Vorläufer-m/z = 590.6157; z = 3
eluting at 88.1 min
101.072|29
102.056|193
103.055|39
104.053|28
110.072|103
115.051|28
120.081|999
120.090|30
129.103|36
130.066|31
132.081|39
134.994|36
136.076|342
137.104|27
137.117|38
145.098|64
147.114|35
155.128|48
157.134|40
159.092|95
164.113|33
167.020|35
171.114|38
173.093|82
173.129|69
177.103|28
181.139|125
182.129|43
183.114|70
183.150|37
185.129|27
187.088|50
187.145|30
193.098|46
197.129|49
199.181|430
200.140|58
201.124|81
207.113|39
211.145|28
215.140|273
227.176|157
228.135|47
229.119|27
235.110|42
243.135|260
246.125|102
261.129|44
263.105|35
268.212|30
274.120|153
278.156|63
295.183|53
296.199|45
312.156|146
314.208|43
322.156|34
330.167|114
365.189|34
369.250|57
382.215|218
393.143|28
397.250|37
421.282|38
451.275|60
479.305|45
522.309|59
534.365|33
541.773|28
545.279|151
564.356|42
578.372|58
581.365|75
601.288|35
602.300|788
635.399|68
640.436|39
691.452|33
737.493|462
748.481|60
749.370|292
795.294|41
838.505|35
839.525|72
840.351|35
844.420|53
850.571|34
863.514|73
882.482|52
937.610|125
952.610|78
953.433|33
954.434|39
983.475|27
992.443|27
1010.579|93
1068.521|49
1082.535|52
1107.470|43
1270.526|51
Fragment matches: 102.056 (immonium E) | 120.081 (immonium F) | 136.076 (immonium Y) | 159.092 (immonium W) | 164.113 (y1-17) | 173.129 (int IS-28) | 181.139 (y1) | 183.114 (int IS-18) | 199.181 (a2) | 201.124 (int IS) | 227.176 (b2) | 246.125 (int SW-28) | 274.120 (int SW) | 278.156 (y2-17) | 295.183 (y2) | 296.199 (b3-18) | 314.208 (b3) | 365.189 (y3-17) | 382.215 (y3) | 393.143 (int YDN) | 545.279 (y4) | 602.300 (y5) | 749.370 (y6)
Candidates:
1. LISWYDNEFGYSNR(+6) | almost certain
Modifications: a heavy SILAC label on R14
Theoretical neutral mass: 1768.8152 Da
Matched intensity: 50%
From protein: Glyceraldehyde-3-phosphate dehydrogenase (GAPDH, P04406)
Taxon: Homo sapiens
Residues whose order the peaks leave open: W4-E8

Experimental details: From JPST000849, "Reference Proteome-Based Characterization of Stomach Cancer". In terms of species, the sample is from Homo sapiens. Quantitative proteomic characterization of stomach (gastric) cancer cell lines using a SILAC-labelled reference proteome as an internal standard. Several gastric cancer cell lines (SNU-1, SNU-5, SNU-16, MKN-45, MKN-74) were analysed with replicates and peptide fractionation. Sample details: strain: SNU-16; material: cells; health: stomach cancer; fraction: fraction 6. The digesting enzyme was trypsin. The spectra come from Q Exactive, and fragmentation was by HCD.